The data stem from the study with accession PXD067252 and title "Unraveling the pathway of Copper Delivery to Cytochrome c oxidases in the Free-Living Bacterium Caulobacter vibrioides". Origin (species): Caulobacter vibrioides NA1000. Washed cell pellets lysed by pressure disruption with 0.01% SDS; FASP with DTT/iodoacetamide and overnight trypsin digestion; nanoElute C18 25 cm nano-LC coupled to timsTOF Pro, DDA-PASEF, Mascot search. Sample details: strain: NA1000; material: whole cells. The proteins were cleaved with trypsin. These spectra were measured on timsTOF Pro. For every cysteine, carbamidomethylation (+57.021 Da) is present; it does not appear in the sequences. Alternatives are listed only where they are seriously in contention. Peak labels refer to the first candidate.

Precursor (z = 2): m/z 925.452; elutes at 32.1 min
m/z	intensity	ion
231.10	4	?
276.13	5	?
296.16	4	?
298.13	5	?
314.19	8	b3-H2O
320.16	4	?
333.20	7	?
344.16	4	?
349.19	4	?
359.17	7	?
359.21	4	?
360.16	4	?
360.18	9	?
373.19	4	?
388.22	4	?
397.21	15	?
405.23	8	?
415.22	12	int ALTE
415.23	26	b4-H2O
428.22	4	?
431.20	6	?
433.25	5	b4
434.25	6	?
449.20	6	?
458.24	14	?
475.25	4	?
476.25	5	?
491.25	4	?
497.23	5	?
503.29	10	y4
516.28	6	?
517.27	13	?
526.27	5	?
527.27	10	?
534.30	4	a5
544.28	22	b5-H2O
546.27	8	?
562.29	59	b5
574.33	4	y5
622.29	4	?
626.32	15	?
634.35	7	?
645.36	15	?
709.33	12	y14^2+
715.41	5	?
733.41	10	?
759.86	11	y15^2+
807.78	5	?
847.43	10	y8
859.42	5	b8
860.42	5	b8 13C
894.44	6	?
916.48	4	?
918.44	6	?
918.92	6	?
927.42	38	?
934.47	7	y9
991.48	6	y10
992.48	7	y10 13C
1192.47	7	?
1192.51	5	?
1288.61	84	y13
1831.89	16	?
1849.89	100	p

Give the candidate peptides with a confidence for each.
FALTEPEAGSDSAAVQTR (0.99)

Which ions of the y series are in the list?
y4, y5, y8, y9, y10, y13, y14 and y15.

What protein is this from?
Acyl-CoA dehydrogenase, short-chain specific (CCNA_00436, A0A0H3C4N6), residues 122 to 139.